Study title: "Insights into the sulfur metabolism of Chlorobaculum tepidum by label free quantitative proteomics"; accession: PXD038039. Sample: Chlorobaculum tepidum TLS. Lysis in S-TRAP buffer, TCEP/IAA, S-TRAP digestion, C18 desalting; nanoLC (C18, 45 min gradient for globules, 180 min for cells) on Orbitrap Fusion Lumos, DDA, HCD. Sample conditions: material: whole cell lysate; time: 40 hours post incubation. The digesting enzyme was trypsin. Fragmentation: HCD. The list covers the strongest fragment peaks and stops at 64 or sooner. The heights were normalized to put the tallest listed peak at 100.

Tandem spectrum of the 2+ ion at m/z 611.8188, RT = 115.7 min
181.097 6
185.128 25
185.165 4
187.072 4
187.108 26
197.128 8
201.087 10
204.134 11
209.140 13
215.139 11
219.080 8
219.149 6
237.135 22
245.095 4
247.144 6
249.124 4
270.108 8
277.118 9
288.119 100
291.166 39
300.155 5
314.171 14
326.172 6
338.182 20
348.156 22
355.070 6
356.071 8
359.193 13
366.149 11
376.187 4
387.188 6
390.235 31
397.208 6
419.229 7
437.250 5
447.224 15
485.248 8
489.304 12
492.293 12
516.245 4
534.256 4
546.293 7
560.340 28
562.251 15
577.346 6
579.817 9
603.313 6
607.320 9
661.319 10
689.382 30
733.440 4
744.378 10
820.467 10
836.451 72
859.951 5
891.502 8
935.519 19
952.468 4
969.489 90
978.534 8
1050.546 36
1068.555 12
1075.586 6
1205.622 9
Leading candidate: TADVFEAVVSGK (confidence 99%)
Chemical formula: C54H87N13O19; Calculated monoisotopic mass: 1221.6241 Da; Error: -0.9 ppm; Explained intensity: 55%; Bond coverage: 9 of 11; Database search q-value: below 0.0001; Protein match: DUF1015 domain-containing protein (CT0137, Q8KG31); Protein positions: 367-378; Organism: Chlorobaculum tepidum; Order not fixed by the main ion series: T1-A2, G11-K12
Peak annotations:
187.072 internal AD
187.108 y2-NH3
201.087 internal EA
204.134 y2
219.149 internal VF-CO
247.144 internal VF
249.124 internal FE-CO
270.108 b3-H2O
277.118 internal FE
288.119 b3
291.166 y3
300.155 internal EAV
348.156 internal FEA
359.193 a4
376.187 internal VFE
387.188 b4
390.235 y4
447.224 internal VFEA
489.304 y5
516.245 b5-H2O
534.256 b5
560.340 y6
689.382 y7
836.451 y8
935.519 y9
1050.546 y10
Looks chimeric with: M[+15.9949]PSASGVAAIFR/2 at m/z 611.82, with b2 245.095, y5 577.346, y7 733.440, y8 820.467, y9 891.502, y10 978.534, y11 1075.586